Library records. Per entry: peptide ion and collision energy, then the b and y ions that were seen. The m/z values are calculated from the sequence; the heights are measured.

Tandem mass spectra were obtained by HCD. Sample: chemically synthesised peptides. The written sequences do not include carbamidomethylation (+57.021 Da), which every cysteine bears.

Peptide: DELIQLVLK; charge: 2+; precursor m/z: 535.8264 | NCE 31
147.113 298 y(1)+
245.077 999 b(2)+
260.197 134 y(2)+
357.250 41 y(6)++
358.161 365 b(3)+
359.265 111 y(3)+
413.792 74 y(7)++
471.245 45 b(4)+
472.349 120 y(4)+
600.408 512 y(5)+
713.492 673 y(6)+
811.456 78 b(7)+
826.576 622 y(7)+

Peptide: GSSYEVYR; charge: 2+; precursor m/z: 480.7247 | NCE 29
145.061 156 b(2)+
175.119 133 y(1)+
232.093 18 b(3)+
283.650 9 y(4)++
338.182 235 y(2)+
365.182 98 y(5)++
395.156 10 b(4)+
408.698 40 y(6)++
437.251 513 y(3)+
566.293 999 y(4)+
729.357 480 y(5)+
816.389 455 y(6)+

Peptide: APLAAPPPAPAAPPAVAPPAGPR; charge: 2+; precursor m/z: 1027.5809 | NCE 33
169.097 171 b(2)+
272.172 24 y(2)+
282.181 274 b(3)+
353.218 409 b(4)+
424.255 213 b(5)+
515.296 228 y(11)++
521.308 83 b(6)+
594.336 153 y(6)+
634.859 53 y(14)++
665.373 64 y(7)+
670.378 27 y(15)++
767.430 999 y(17)++
815.957 888 y(18)++
932.531 67 y(10)+
1029.584 646 y(11)+
1100.621 85 y(12)+
1171.658 36 y(13)+
1268.711 547 y(14)+
1339.748 82 y(15)+
1436.801 313 y(16)+
1533.854 338 y(17)+
1630.906 396 y(18)+
1701.943 30 y(19)+

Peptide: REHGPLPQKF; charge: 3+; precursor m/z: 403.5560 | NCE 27
166.086 275 y(1)+
212.109 375 b(3)++
240.619 338 b(4)++
260.150 176 y(4)++
286.151 96 b(2)+
289.146 548 b(5)++
294.181 389 y(2)+
345.688 827 b(6)++
365.218 67 y(6)++
393.729 41 y(7)++
394.214 110 b(7)++
422.240 48 y(3)+
423.210 379 b(3)+
458.243 190 b(8)++
480.231 999 b(4)+
519.293 892 y(4)+
522.291 69 b(9)++
577.284 25 b(5)+
632.377 119 y(5)+
690.368 769 b(6)+
729.429 70 y(6)+
786.451 43 y(7)+
915.480 55 b(8)+

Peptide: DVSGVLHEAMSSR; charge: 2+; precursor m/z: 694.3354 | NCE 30
175.119 106 y(1)+
215.103 263 b(2)+
262.151 26 y(2)+
349.183 105 y(3)+
359.156 361 b(4)+
409.185 483 y(7)++
458.225 256 b(5)+
465.727 287 y(8)++
480.223 52 y(4)+
515.261 104 y(9)++
543.772 192 y(10)++
551.261 354 y(5)+
571.309 39 b(6)+
587.288 921 y(11)++
636.822 218 y(12)++
680.303 556 y(6)+
708.367 125 b(7)+
817.362 980 y(7)+
837.410 99 b(8)+
908.447 41 b(9)+
930.446 999 y(8)+
1029.515 48 y(9)+
1039.488 53 b(10)+
1086.536 220 y(10)+
1173.568 408 y(11)+

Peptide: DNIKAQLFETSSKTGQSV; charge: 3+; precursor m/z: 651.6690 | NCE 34
118.086 190 y(1)+
205.118 315 y(2)+
230.077 999 b(2)+
335.680 46 b(6)++
343.161 110 b(3)+
390.198 22 y(4)+
392.222 43 b(7)++
471.256 27 b(4)+
491.246 52 y(5)+
542.293 106 b(5)+
619.341 116 y(6)+
670.352 291 b(6)+
706.373 191 y(7)+
783.436 380 b(7)+
793.405 205 y(8)+
894.453 193 y(9)+
930.504 58 b(8)+
1023.495 88 y(10)+
1059.547 24 b(9)+

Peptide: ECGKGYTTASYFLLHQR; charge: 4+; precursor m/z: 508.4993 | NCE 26
175.119 56 y(1)+
220.622 46 y(3)++
277.164 50 y(4)++
290.081 47 b(2)+
303.178 143 y(2)+
333.706 50 y(5)++
355.194 26 y(8)+++
378.873 42 y(9)+++
398.668 14 b(7)++
407.240 223 y(6)++
412.556 71 y(10)+++
440.236 361 y(3)+
446.238 40 y(11)+++
488.772 303 y(7)++
500.593 12 y(12)+++
532.288 969 y(8)++
553.320 313 y(4)+
562.298 13 y(14)+++
567.806 999 y(9)++
581.306 181 y(15)+++
618.330 686 y(10)++
634.649 84 y(16)+++
666.405 219 y(5)+
668.854 130 y(11)++
695.282 40 b(6)+
778.896 36 y(13)++
813.473 176 y(6)+
976.536 34 y(7)+
1063.568 45 y(8)+

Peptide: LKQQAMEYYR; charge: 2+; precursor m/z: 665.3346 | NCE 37
175.119 403 y(1)+
242.186 242 b(2)+
338.182 104 y(2)+
370.245 192 b(3)+
501.246 325 y(3)+
608.793 99 y(9)++
630.288 234 y(4)+
761.329 316 y(5)+
832.366 630 y(6)+
960.424 686 y(7)+
1088.483 999 y(8)+

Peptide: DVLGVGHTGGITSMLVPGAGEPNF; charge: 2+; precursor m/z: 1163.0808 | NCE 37
166.086 28 y(1)+
215.103 36 b(2)+
280.129 277 y(2)+
377.182 999 y(3)+
385.208 84 b(4)+
541.298 20 b(6)+
678.357 168 b(7)+
779.405 171 b(8)+
788.357 715 y(8)+
836.426 52 b(9)+
893.448 157 b(10)+
1006.532 180 b(11)+
1107.579 46 b(12)+
1194.611 65 b(13)+
1325.652 101 b(14)+
1438.736 89 b(15)+
1537.804 28 b(16)+

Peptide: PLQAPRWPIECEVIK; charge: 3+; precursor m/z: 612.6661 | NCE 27
147.113 81 y(1)+
211.144 248 b(2)+
260.197 69 y(2)+
332.200 16 b(6)++
339.203 146 b(3)+
359.265 22 y(3)+
410.240 54 b(4)+
425.240 13 b(7)++
473.767 16 b(8)++
494.263 17 y(8)++
530.309 18 b(9)++
594.830 15 b(10)++
648.339 21 y(5)+
663.394 5 b(6)+
665.353 3 y(10)++
674.845 21 b(11)++
713.879 269 y(11)++
739.366 89 b(12)++
749.398 382 y(12)++
777.381 35 y(6)+
788.901 45 b(13)++
813.427 999 y(13)++
845.443 5 b(14)++
849.473 24 b(7)+
869.969 378 y(14)++
890.465 8 y(7)+
987.518 16 y(8)+
1059.610 5 b(9)+
1173.597 5 y(9)+
1477.726 5 b(12)+